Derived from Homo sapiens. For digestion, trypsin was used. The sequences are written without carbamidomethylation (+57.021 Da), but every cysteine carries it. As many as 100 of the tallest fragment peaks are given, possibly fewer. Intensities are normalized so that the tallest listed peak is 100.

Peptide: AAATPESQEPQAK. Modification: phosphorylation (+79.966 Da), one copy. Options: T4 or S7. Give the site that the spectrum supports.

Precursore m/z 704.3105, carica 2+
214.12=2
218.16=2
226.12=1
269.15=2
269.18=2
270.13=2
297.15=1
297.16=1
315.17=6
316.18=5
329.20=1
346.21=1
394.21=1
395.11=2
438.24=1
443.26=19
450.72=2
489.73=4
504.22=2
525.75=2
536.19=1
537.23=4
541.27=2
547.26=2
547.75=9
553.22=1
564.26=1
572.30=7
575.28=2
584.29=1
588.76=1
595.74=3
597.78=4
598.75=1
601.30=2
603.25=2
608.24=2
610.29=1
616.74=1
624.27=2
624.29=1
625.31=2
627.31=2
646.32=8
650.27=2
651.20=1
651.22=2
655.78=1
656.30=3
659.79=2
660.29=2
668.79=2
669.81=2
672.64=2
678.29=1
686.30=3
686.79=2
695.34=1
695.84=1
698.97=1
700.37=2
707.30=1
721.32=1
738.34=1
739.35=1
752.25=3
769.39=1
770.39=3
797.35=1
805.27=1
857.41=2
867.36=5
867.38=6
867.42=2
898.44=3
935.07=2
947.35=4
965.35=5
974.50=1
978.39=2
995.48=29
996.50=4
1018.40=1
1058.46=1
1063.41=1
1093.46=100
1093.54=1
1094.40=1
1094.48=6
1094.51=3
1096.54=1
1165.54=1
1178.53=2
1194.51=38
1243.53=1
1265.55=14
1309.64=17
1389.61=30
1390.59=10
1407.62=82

S7 bears the modification, and the peptide is AAATPES[Phospho]QEPQAK. The evidence from b(4) at 315.17, y(7) at 867.36 and y(9) at 1093.46 fits S7 and not T4.

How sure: 0.99
Explained peaks: [(1093.46, "y(9)"), (1407.62, "p"), (1194.51, "y(10)"), (995.48, "y(9)-H3PO4"), (443.26, "y(4)"), (1265.55, "y(11)"), (572.30, "y(5)"), (315.17, "b(4)"), (867.38, "b(9)-H3PO4"), (965.35, "b(9)"), (867.36, "y(7)"), (947.35, "b(9)-H2O"), (898.44, "y(8)-H3PO4"), (624.27, "y(11)-H2O²⁺"), (660.29, "y(12)-NH3²⁺"), (541.27, "b(6)"), (978.39, "y(8)-H2O"), (668.79, "y(12)²⁺"), (659.79, "y(12)-H2O²⁺"), (700.37, "y(6)"), (214.12, "b(3)"), (651.20, "int(PES[Phospho]QE)"), (588.76, "y(10)-H2O²⁺"), (346.21, "y(3)"), (226.12, "int(PQ)"), (297.15, "b(4)-H2O"), (1096.54, "y(10)-H3PO4"), (394.21, "b(5)-H2O"), (610.29, "b(7)-H3PO4"), (769.39, "y(7)-H3PO4"), (584.29, "y(11)-H3PO4²⁺"), (738.34, "b(8)-H3PO4")]